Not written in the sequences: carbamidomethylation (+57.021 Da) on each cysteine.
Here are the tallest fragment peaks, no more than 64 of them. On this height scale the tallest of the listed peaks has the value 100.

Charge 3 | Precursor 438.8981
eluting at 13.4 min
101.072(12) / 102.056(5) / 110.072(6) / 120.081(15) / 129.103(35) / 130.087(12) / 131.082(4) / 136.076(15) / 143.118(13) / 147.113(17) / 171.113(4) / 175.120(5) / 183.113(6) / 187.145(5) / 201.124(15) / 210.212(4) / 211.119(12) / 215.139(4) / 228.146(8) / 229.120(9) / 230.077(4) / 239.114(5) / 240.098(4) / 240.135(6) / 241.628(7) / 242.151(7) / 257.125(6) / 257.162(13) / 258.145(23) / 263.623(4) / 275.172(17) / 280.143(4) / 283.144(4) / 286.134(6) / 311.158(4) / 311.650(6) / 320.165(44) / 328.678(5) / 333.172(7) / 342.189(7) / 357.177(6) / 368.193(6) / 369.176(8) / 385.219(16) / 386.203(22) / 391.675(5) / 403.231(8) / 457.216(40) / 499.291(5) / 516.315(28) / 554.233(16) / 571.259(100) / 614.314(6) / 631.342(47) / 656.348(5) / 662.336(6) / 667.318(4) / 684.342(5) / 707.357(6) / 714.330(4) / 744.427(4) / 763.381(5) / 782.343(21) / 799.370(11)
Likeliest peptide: ARNDNLDLQQK
Confidence: high, 99%
Mods: none; Formula: C53H91N19O20; Calculated monoisotopic mass: 1313.6688 Da; Precursor mass error: +2.8 ppm; Explained intensity: 71%; Backbone bonds with an ion: 9 of 10; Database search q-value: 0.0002; Protein match: Major antigen-like (LOC116302485, A0A6P8ILG1); Neutral mass: 1313.672 Da; Order not fixed by the main ion series: A1-R2
Fragment matches:
101.072,imm(Q)
129.103,y1-H2O
130.087,y1-NH3
147.113,y1
201.124,int LD-CO
211.119,b2-NH3
228.146,b2
229.120,int LD
230.077,int ND
242.151,int LQ
257.125,int QQ
257.162,y2-H2O
258.145,y2-NH3
275.172,y2
286.134,b5(2+)
342.189,b3
357.177,int DLQ
385.219,y3-H2O
386.203,y3-NH3
391.675,b7-NH3(2+)
403.231,y3
457.216,b4
499.291,y4-NH3
516.315,y4
554.233,b5-NH3
571.259,b5
614.314,y5-NH3
631.342,y5
656.348,a6
667.318,b6-NH3
684.342,b6
744.427,y6
782.343,b7-NH3
799.370,b7

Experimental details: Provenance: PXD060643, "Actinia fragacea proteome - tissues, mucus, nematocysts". Sample species: Actinia fragacea. Sample conditions: extract: SDT buffer protein extract, trypsin digest. The proteins underwent trypsin digestion. The mass spectrometer used was Q Exactive HF, with HCD as the fragmentation method.